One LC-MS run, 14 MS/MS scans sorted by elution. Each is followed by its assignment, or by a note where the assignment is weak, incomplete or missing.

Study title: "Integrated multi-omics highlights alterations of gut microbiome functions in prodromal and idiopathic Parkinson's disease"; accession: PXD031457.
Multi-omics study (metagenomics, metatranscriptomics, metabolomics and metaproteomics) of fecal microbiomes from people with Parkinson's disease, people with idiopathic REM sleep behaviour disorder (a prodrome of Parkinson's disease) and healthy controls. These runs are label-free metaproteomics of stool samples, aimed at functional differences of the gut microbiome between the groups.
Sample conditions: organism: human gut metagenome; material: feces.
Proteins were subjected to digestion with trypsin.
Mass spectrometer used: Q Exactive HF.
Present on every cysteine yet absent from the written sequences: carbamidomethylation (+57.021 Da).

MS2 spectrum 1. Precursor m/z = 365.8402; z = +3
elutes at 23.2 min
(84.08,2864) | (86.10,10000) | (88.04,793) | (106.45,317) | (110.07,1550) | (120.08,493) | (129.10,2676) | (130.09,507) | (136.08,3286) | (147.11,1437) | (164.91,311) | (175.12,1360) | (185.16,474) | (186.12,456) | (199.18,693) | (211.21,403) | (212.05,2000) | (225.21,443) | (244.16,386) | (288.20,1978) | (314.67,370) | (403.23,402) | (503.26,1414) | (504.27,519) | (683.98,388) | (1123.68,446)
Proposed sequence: none found

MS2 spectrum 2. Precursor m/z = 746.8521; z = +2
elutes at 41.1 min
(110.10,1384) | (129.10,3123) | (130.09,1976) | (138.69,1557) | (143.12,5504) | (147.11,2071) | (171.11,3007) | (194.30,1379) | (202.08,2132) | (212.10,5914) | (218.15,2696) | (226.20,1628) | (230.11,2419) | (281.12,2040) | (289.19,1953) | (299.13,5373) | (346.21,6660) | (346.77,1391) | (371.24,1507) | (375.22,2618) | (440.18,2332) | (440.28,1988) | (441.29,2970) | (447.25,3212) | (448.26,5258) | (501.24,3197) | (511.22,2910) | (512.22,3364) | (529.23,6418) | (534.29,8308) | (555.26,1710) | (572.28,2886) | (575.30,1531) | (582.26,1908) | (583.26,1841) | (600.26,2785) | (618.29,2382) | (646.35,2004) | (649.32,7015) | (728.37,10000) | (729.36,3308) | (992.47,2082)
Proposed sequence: none found

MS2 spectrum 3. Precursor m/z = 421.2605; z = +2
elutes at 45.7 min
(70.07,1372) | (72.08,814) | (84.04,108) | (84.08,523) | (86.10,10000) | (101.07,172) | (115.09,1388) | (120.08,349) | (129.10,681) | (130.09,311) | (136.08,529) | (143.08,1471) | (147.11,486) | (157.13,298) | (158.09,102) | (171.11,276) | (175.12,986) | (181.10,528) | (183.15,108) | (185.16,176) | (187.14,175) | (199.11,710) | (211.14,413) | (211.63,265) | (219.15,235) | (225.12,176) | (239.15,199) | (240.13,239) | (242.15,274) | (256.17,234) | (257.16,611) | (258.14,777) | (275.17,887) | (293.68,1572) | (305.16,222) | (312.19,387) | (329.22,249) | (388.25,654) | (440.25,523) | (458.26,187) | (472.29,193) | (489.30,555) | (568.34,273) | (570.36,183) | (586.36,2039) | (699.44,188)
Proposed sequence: AALPTIQK 95%
Theoretical neutral mass: 840.5069 Da
Ions assigned:
(70.07,1372) [immonium P] | (72.08,814) [unassigned] | (84.04,108) [immonium Q-NH3] | (84.08,523) [immonium K-NH3] | (86.10,10000) [immonium L/I] | (101.07,172) [immonium Q] | (115.09,1388) [a2] | (120.08,349) [unassigned] | (129.10,681) [y1-H2O] | (130.09,311) [y1-NH3] | (136.08,529) [unassigned] | (143.08,1471) [b2] | (147.11,486) [y1] | (157.13,298) [unassigned] | (158.09,102) [unassigned] | (171.11,276) [int PT-CO] | (175.12,986) [unassigned] | (181.10,528) [int PT-H2O] | (183.15,108) [int LP-CO] | (185.16,176) [unassigned] | (187.14,175) [unassigned] | (199.11,710) [int PT] | (211.14,413) [int LP] | (211.63,265) [unassigned] | (219.15,235) [unassigned] | (225.12,176) [unassigned] | (239.15,199) [unassigned] | (240.13,239) [unassigned] | (242.15,274) [int IQ] | (256.17,234) [b3] | (257.16,611) [y2-H2O] | (258.14,777) [y2-NH3] | (275.17,887) [y2] | (293.68,1572) [y5²⁺] | (305.16,222) [unassigned] | (312.19,387) [int LPT] | (329.22,249) [unassigned] | (388.25,654) [y3] | (440.25,523) [int PTIQ] | (458.26,187) [unassigned] | (472.29,193) [unassigned] | (489.30,555) [y4] | (568.34,273) [y5-H2O] | (570.36,183) [unassigned] | (586.36,2039) [y5] | (699.44,188) [y6]

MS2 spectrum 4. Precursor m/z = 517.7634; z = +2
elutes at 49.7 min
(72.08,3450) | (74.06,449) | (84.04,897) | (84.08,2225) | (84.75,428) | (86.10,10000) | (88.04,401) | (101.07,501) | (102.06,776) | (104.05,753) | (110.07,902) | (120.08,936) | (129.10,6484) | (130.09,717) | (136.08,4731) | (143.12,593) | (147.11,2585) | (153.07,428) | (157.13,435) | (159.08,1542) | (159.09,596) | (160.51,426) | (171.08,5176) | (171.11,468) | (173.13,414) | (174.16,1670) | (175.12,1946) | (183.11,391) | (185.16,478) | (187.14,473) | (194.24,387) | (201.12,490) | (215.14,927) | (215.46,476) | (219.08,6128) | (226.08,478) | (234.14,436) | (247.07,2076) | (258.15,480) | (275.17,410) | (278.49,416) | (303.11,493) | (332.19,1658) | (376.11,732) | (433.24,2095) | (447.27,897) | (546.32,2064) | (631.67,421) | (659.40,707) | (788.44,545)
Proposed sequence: DMEIITGQK 50% or DMELITGQK 50%
Mass alone cannot separate the I and L versions.
Ions assigned under the best match:
(72.08,3450) [unassigned] | (74.06,449) [immonium T] | (84.04,897) [immonium E-H2O] | (84.08,2225) [immonium K-NH3] | (84.75,428) [unassigned] | (86.10,10000) [immonium L/I] | (88.04,401) [a1] | (101.07,501) [immonium Q] | (102.06,776) [immonium E] | (104.05,753) [immonium M] | (110.07,902) [unassigned] | (120.08,936) [unassigned] | (129.10,6484) [y1-H2O] | (130.09,717) [y1-NH3] | (136.08,4731) [unassigned] | (143.12,593) [unassigned] | (147.11,2585) [y1] | (153.07,428) [unassigned] | (157.13,435) [unassigned] | (159.08,1542) [int TG] | (159.09,596) [unassigned] | (160.51,426) [unassigned] | (171.08,5176) [unassigned] | (171.11,468) [unassigned] | (173.13,414) [unassigned] | (174.16,1670) [unassigned] | (175.12,1946) [unassigned] | (183.11,391) [unassigned] | (185.16,478) [unassigned] | (187.14,473) [int IT-CO] | (194.24,387) [unassigned] | (201.12,490) [unassigned] | (215.14,927) [int IT] | (215.46,476) [unassigned] | (219.08,6128) [a2] | (226.08,478) [unassigned] | (234.14,436) [unassigned] | (247.07,2076) [b2] | (258.15,480) [y2-NH3] | (275.17,410) [y2] | (278.49,416) [unassigned] | (303.11,493) [unassigned] | (332.19,1658) [y3] | (376.11,732) [b3] | (433.24,2095) [y4] | (447.27,897) [unassigned] | (546.32,2064) [y5] | (631.67,421) [unassigned] | (659.40,707) [y6] | (788.44,545) [y7]

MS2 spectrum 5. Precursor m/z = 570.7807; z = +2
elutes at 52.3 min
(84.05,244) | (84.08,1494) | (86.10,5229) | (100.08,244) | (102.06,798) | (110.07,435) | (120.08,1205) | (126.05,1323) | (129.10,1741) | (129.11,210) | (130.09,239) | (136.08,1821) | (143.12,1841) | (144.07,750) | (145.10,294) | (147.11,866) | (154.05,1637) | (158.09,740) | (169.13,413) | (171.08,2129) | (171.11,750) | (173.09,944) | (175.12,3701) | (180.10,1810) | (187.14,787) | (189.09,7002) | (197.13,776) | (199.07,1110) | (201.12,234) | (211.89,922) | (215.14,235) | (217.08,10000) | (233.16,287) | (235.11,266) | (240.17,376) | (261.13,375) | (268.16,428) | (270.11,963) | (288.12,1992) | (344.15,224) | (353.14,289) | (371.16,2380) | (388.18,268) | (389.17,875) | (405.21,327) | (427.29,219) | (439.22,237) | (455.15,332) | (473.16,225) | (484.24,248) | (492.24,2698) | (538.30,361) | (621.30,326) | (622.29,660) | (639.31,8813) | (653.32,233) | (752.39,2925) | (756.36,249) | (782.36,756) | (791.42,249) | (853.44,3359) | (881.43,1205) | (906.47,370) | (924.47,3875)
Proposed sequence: unidentified

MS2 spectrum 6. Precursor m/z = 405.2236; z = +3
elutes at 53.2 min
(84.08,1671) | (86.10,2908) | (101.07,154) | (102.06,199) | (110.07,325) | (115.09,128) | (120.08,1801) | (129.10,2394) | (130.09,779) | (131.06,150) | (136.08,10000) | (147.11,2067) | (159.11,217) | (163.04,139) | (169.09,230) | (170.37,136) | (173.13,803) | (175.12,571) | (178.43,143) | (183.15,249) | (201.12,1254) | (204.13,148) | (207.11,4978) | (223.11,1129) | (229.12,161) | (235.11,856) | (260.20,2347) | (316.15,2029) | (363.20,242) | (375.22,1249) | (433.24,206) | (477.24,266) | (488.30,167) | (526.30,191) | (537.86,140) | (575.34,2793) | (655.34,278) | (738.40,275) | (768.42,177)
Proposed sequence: no peptide assigned

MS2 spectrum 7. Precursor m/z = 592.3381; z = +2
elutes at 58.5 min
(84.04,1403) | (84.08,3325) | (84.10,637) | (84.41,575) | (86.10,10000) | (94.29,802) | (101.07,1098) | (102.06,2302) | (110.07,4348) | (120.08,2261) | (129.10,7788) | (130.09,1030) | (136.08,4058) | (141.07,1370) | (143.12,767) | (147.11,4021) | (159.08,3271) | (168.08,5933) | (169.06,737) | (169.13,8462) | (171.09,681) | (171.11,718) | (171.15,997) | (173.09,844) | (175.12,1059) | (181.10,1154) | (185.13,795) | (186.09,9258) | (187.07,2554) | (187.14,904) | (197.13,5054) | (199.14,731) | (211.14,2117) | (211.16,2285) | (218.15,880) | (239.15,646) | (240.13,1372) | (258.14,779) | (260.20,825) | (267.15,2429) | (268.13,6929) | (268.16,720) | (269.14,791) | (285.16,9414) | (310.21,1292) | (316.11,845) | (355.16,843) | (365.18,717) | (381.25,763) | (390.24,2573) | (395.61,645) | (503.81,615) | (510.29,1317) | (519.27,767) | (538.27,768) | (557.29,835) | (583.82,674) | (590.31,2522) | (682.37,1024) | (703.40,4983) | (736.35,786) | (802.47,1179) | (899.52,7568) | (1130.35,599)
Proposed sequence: QGVPVAIDISGK 95%
Theoretical neutral mass: 1182.6608 Da
Ions assigned:
(84.04,1403) [immonium Q-NH3] | (84.08,3325) [immonium K-NH3] | (84.10,637) [unassigned] | (84.41,575) [unassigned] | (86.10,10000) [immonium L/I] | (94.29,802) [unassigned] | (101.07,1098) [a1] | (102.06,2302) [unassigned] | (110.07,4348) [unassigned] | (120.08,2261) [unassigned] | (129.10,7788) [y1-H2O] | (130.09,1030) [y1-NH3] | (136.08,4058) [unassigned] | (141.07,1370) [unassigned] | (143.12,767) [int VA-CO] | (147.11,4021) [y1] | (159.08,3271) [unassigned] | (168.08,5933) [b2-H2O] | (169.06,737) [b2-NH3] | (169.13,8462) [int VP-CO] | (171.09,681) [unassigned] | (171.11,718) [int VA] | (171.15,997) [unassigned] | (173.09,844) [unassigned] | (175.12,1059) [unassigned] | (181.10,1154) [unassigned] | (185.13,795) [int AI] | (186.09,9258) [b2] | (187.07,2554) [unassigned] | (187.14,904) [unassigned] | (197.13,5054) [int VP] | (199.14,731) [unassigned] | (211.14,2117) [unassigned] | (211.16,2285) [unassigned] | (218.15,880) [unassigned] | (239.15,646) [unassigned] | (240.13,1372) [int ISG-H2O] | (258.14,779) [int ISG] | (260.20,825) [unassigned] | (267.15,2429) [b3-H2O] | (268.13,6929) [b3-NH3] | (268.16,720) [unassigned] | (269.14,791) [unassigned] | (285.16,9414) [b3] | (310.21,1292) [unassigned] | (316.11,845) [unassigned] | (355.16,843) [unassigned] | (365.18,717) [b4-NH3] | (381.25,763) [int PVAI] | (390.24,2573) [unassigned] | (395.61,645) [unassigned] | (503.81,615) [unassigned] | (510.29,1317) [unassigned] | (519.27,767) [y5] | (538.27,768) [unassigned] | (557.29,835) [unassigned] | (583.82,674) [precursor-NH3²⁺] | (590.31,2522) [unassigned] | (682.37,1024) [unassigned] | (703.40,4983) [y7] | (736.35,786) [unassigned] | (802.47,1179) [y8] | (899.52,7568) [y9] | (1130.35,599) [unassigned]

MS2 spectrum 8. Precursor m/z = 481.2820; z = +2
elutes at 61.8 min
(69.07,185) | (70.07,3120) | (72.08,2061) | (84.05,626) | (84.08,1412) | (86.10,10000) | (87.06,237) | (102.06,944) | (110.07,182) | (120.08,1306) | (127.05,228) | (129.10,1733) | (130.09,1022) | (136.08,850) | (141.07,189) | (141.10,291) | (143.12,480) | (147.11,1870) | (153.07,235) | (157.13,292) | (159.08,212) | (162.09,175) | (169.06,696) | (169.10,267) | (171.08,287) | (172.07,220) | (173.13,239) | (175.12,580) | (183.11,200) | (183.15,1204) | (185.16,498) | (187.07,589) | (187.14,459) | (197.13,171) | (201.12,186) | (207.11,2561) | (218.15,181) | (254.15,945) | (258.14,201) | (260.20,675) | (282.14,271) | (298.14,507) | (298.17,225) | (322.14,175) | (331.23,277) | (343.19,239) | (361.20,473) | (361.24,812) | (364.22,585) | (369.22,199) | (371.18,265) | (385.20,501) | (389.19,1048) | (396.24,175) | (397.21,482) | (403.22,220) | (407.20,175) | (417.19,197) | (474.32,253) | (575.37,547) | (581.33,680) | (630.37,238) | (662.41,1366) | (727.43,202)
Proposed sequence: EGISTLTLK 98%
Theoretical neutral mass: 960.5492 Da
Ions assigned:
(69.07,185) [unassigned] | (70.07,3120) [unassigned] | (72.08,2061) [unassigned] | (84.05,626) [immonium E-H2O] | (84.08,1412) [immonium K-NH3] | (86.10,10000) [immonium L/I] | (87.06,237) [unassigned] | (102.06,944) [a1] | (110.07,182) [unassigned] | (120.08,1306) [unassigned] | (127.05,228) [unassigned] | (129.10,1733) [y1-H2O] | (130.09,1022) [y1-NH3] | (136.08,850) [unassigned] | (141.07,189) [unassigned] | (141.10,291) [unassigned] | (143.12,480) [unassigned] | (147.11,1870) [y1] | (153.07,235) [unassigned] | (157.13,292) [unassigned] | (159.08,212) [a2] | (162.09,175) [unassigned] | (169.06,696) [b2-H2O] | (169.10,267) [unassigned] | (171.08,287) [unassigned] | (172.07,220) [unassigned] | (173.13,239) [int IS-CO] | (175.12,580) [unassigned] | (183.11,200) [int IS-H2O] | (183.15,1204) [unassigned] | (185.16,498) [unassigned] | (187.07,589) [b2] | (187.14,459) [unassigned] | (197.13,171) [unassigned] | (201.12,186) [int IS] | (207.11,2561) [unassigned] | (218.15,181) [unassigned] | (254.15,945) [unassigned] | (258.14,201) [int GIS] | (260.20,675) [y2] | (282.14,271) [b3-H2O] | (298.14,507) [unassigned] | (298.17,225) [unassigned] | (322.14,175) [unassigned] | (331.23,277) [unassigned] | (343.19,239) [unassigned] | (361.20,473) [unassigned] | (361.24,812) [y3] | (364.22,585) [unassigned] | (369.22,199) [unassigned] | (371.18,265) [unassigned] | (385.20,501) [unassigned] | (389.19,1048) [unassigned] | (396.24,175) [unassigned] | (397.21,482) [unassigned] | (403.22,220) [int STLT] | (407.20,175) [unassigned] | (417.19,197) [unassigned] | (474.32,253) [y4] | (575.37,547) [y5] | (581.33,680) [unassigned] | (630.37,238) [unassigned] | (662.41,1366) [y6] | (727.43,202) [unassigned]

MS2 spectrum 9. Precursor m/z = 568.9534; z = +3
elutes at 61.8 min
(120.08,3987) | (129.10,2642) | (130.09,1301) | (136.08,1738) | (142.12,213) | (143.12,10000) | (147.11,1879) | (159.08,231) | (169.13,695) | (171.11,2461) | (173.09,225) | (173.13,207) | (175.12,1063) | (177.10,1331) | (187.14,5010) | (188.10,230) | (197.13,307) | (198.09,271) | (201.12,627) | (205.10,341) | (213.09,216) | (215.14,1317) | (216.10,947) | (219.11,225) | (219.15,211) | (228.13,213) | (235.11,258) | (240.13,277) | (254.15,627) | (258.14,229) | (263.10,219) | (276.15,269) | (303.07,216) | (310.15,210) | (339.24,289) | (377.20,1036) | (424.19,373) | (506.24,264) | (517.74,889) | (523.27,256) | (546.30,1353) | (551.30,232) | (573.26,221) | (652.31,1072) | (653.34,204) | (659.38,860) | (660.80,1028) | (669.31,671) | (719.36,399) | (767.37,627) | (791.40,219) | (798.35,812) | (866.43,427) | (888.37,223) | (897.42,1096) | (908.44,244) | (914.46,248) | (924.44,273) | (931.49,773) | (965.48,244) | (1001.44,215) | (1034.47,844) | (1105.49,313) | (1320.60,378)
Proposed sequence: GITINSAHIEYETEK 99%
Theoretical neutral mass: 1703.8366 Da
Ions assigned:
(120.08,3987) [unassigned] | (129.10,2642) [y1-H2O] | (130.09,1301) [y1-NH3] | (136.08,1738) [immonium Y] | (142.12,213) [unassigned] | (143.12,10000) [a2] | (147.11,1879) [y1] | (159.08,231) [int SA] | (169.13,695) [unassigned] | (171.11,2461) [b2] | (173.09,225) [unassigned] | (173.13,207) [unassigned] | (175.12,1063) [unassigned] | (177.10,1331) [unassigned] | (187.14,5010) [int IT-CO] | (188.10,230) [unassigned] | (197.13,307) [int IT-H2O] | (198.09,271) [unassigned] | (201.12,627) [unassigned] | (205.10,341) [unassigned] | (213.09,216) [unassigned] | (215.14,1317) [int IT] | (216.10,947) [unassigned] | (219.11,225) [unassigned] | (219.15,211) [unassigned] | (228.13,213) [int IN] | (235.11,258) [unassigned] | (240.13,277) [unassigned] | (254.15,627) [b3-H2O] | (258.14,229) [y2-H2O] | (263.10,219) [unassigned] | (276.15,269) [y2] | (303.07,216) [unassigned] | (310.15,210) [unassigned] | (339.24,289) [unassigned] | (377.20,1036) [y3] | (424.19,373) [unassigned] | (506.24,264) [y4] | (517.74,889) [unassigned] | (523.27,256) [unassigned] | (546.30,1353) [unassigned] | (551.30,232) [unassigned] | (573.26,221) [unassigned] | (652.31,1072) [unassigned] | (653.34,204) [unassigned] | (659.38,860) [unassigned] | (660.80,1028) [y11²⁺] | (669.31,671) [y5] | (719.36,399) [unassigned] | (767.37,627) [unassigned] | (791.40,219) [unassigned] | (798.35,812) [y6] | (866.43,427) [unassigned] | (888.37,223) [unassigned] | (897.42,1096) [unassigned] | (908.44,244) [unassigned] | (914.46,248) [unassigned] | (924.44,273) [unassigned] | (931.49,773) [unassigned] | (965.48,244) [unassigned] | (1001.44,215) [unassigned] | (1034.47,844) [unassigned] | (1105.49,313) [unassigned] | (1320.60,378) [y11]

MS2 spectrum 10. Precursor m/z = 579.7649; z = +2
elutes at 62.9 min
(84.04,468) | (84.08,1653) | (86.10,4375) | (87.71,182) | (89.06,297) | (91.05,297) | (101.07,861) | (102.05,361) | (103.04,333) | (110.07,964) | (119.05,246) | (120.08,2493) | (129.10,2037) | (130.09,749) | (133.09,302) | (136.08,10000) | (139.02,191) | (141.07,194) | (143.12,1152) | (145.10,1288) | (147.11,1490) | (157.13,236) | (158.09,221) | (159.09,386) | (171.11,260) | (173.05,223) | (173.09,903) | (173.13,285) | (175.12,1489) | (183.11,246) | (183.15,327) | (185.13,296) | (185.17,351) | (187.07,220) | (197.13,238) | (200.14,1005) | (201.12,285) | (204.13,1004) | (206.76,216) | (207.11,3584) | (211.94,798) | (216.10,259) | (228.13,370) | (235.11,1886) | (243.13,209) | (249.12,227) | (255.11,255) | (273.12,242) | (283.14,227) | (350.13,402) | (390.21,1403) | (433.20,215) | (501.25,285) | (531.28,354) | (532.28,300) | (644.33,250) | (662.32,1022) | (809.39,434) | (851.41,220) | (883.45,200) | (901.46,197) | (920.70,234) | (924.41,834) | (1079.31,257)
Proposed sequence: YADFGSQWGK 90%
Theoretical neutral mass: 1157.5142 Da
Ions assigned:
(84.04,468) [immonium Q-NH3] | (84.08,1653) [immonium K-NH3] | (86.10,4375) [unassigned] | (87.71,182) [unassigned] | (89.06,297) [unassigned] | (91.05,297) [unassigned] | (101.07,861) [immonium Q] | (102.05,361) [unassigned] | (103.04,333) [unassigned] | (110.07,964) [unassigned] | (119.05,246) [unassigned] | (120.08,2493) [immonium F] | (129.10,2037) [y1-H2O] | (130.09,749) [y1-NH3] | (133.09,302) [unassigned] | (136.08,10000) [immonium Y] | (139.02,191) [unassigned] | (141.07,194) [unassigned] | (143.12,1152) [unassigned] | (145.10,1288) [unassigned] | (147.11,1490) [y1] | (157.13,236) [unassigned] | (158.09,221) [unassigned] | (159.09,386) [immonium W] | (171.11,260) [unassigned] | (173.05,223) [unassigned] | (173.09,903) [unassigned] | (173.13,285) [unassigned] | (175.12,1489) [unassigned] | (183.11,246) [unassigned] | (183.15,327) [unassigned] | (185.13,296) [unassigned] | (185.17,351) [unassigned] | (187.07,220) [int AD] | (197.13,238) [unassigned] | (200.14,1005) [unassigned] | (201.12,285) [unassigned] | (204.13,1004) [y2] | (206.76,216) [unassigned] | (207.11,3584) [a2] | (211.94,798) [unassigned] | (216.10,259) [int SQ] | (228.13,370) [unassigned] | (235.11,1886) [b2] | (243.13,209) [unassigned] | (249.12,227) [unassigned] | (255.11,255) [int GSQ-H2O] | (273.12,242) [int GSQ] | (283.14,227) [unassigned] | (350.13,402) [b3] | (390.21,1403) [y3] | (433.20,215) [unassigned] | (501.25,285) [y4-NH3] | (531.28,354) [unassigned] | (532.28,300) [unassigned] | (644.33,250) [unassigned] | (662.32,1022) [y6] | (809.39,434) [y7] | (851.41,220) [unassigned] | (883.45,200) [unassigned] | (901.46,197) [unassigned] | (920.70,234) [unassigned] | (924.41,834) [y8] | (1079.31,257) [unassigned]

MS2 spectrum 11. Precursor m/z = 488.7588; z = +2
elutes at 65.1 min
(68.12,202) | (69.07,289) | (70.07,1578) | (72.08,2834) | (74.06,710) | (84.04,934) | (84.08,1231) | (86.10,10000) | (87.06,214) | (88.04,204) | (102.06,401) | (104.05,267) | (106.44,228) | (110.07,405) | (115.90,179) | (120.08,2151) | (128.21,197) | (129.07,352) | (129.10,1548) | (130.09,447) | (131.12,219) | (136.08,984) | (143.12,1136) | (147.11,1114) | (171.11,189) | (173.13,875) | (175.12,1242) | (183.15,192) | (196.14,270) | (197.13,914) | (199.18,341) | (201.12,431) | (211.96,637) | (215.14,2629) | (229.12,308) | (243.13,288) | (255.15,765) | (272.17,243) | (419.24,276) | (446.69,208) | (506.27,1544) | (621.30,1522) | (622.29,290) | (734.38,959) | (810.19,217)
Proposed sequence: EIIDSFPR 95%
Theoretical neutral mass: 975.5025 Da
Ions assigned:
(68.12,202) [unassigned] | (69.07,289) [unassigned] | (70.07,1578) [immonium P] | (72.08,2834) [unassigned] | (74.06,710) [unassigned] | (84.04,934) [immonium E-H2O] | (84.08,1231) [unassigned] | (86.10,10000) [immonium L/I] | (87.06,214) [unassigned] | (88.04,204) [immonium D] | (102.06,401) [a1] | (104.05,267) [unassigned] | (106.44,228) [unassigned] | (110.07,405) [unassigned] | (115.90,179) [unassigned] | (120.08,2151) [immonium F] | (128.21,197) [unassigned] | (129.07,352) [unassigned] | (129.10,1548) [unassigned] | (130.09,447) [unassigned] | (131.12,219) [unassigned] | (136.08,984) [unassigned] | (143.12,1136) [unassigned] | (147.11,1114) [unassigned] | (171.11,189) [unassigned] | (173.13,875) [unassigned] | (175.12,1242) [y1] | (183.15,192) [unassigned] | (196.14,270) [unassigned] | (197.13,914) [unassigned] | (199.18,341) [unassigned] | (201.12,431) [int ID-CO] | (211.96,637) [unassigned] | (215.14,2629) [a2] | (229.12,308) [int ID] | (243.13,288) [b2] | (255.15,765) [y2-NH3] | (272.17,243) [y2] | (419.24,276) [y3] | (446.69,208) [unassigned] | (506.27,1544) [y4] | (621.30,1522) [y5] | (622.29,290) [unassigned] | (734.38,959) [y6] | (810.19,217) [unassigned]

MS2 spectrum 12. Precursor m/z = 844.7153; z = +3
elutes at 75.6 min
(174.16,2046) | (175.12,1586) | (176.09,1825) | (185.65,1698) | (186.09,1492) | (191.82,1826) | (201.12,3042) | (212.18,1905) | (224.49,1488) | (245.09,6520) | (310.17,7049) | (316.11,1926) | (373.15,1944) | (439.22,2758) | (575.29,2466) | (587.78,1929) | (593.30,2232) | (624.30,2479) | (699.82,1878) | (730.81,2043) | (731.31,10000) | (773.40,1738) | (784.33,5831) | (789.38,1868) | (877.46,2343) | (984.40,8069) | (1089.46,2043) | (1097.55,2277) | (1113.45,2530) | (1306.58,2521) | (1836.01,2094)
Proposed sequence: ENVHILNGNAEDLEAECANYEK 90%
Theoretical neutral mass: 2531.1234 Da
Ions assigned:
(174.16,2046) [unassigned] | (175.12,1586) [unassigned] | (176.09,1825) [unassigned] | (185.65,1698) [unassigned] | (186.09,1492) [unassigned] | (191.82,1826) [unassigned] | (201.12,3042) [unassigned] | (212.18,1905) [unassigned] | (224.49,1488) [unassigned] | (245.09,6520) [unassigned] | (310.17,7049) [unassigned] | (316.11,1926) [int AED] | (373.15,1944) [unassigned] | (439.22,2758) [y3] | (575.29,2466) [b5-H2O] | (587.78,1929) [b11-NH3²⁺] | (593.30,2232) [b5] | (624.30,2479) [y5] | (699.82,1878) [unassigned] | (730.81,2043) [unassigned] | (731.31,10000) [unassigned] | (773.40,1738) [unassigned] | (784.33,5831) [y6] | (789.38,1868) [unassigned] | (877.46,2343) [b8] | (984.40,8069) [y8] | (1089.46,2043) [unassigned] | (1097.55,2277) [unassigned] | (1113.45,2530) [y9] | (1306.58,2521) [b12] | (1836.01,2094) [unassigned]

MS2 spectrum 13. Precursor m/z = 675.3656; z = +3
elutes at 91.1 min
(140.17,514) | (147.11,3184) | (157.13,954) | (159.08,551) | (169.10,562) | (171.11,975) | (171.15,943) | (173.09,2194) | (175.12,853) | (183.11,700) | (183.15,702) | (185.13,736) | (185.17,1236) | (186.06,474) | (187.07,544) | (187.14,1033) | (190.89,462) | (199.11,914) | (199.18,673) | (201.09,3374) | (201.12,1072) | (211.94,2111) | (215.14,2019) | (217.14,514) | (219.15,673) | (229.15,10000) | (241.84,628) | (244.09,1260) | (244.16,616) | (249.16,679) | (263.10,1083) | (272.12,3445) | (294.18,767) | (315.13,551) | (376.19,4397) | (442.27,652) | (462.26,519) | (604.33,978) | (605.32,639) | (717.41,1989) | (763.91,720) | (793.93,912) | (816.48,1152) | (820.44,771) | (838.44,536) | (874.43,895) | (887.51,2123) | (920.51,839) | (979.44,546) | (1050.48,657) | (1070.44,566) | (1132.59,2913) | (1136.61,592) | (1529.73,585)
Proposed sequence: AEAIISVAHPDFRDELIK 90%
Theoretical neutral mass: 2023.0738 Da
Ions assigned:
(140.17,514) [unassigned] | (147.11,3184) [y1] | (157.13,954) [unassigned] | (159.08,551) [unassigned] | (169.10,562) [unassigned] | (171.11,975) [unassigned] | (171.15,943) [unassigned] | (173.09,2194) [a2] | (175.12,853) [unassigned] | (183.11,700) [unassigned] | (183.15,702) [unassigned] | (185.13,736) [unassigned] | (185.17,1236) [unassigned] | (186.06,474) [unassigned] | (187.07,544) [unassigned] | (187.14,1033) [y3²⁺] | (190.89,462) [unassigned] | (199.11,914) [unassigned] | (199.18,673) [unassigned] | (201.09,3374) [b2] | (201.12,1072) [unassigned] | (211.94,2111) [unassigned] | (215.14,2019) [unassigned] | (217.14,514) [unassigned] | (219.15,673) [unassigned] | (229.15,10000) [unassigned] | (241.84,628) [unassigned] | (244.09,1260) [unassigned] | (244.16,616) [unassigned] | (249.16,679) [unassigned] | (263.10,1083) [unassigned] | (272.12,3445) [b3] | (294.18,767) [unassigned] | (315.13,551) [unassigned] | (376.19,4397) [unassigned] | (442.27,652) [unassigned] | (462.26,519) [unassigned] | (604.33,978) [unassigned] | (605.32,639) [unassigned] | (717.41,1989) [unassigned] | (763.91,720) [y13²⁺] | (793.93,912) [unassigned] | (816.48,1152) [unassigned] | (820.44,771) [y14²⁺] | (838.44,536) [unassigned] | (874.43,895) [b16-NH3²⁺] | (887.51,2123) [unassigned] | (920.51,839) [y7] | (979.44,546) [unassigned] | (1050.48,657) [unassigned] | (1070.44,566) [unassigned] | (1132.59,2913) [y9] | (1136.61,592) [unassigned] | (1529.73,585) [unassigned]

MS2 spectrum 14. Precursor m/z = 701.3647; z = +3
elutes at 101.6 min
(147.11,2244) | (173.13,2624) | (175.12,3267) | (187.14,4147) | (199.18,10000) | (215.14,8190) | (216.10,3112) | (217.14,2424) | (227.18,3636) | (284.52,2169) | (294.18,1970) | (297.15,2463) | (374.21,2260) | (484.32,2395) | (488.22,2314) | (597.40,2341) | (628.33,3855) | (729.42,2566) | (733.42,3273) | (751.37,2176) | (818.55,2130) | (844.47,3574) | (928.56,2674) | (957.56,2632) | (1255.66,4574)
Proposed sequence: not identified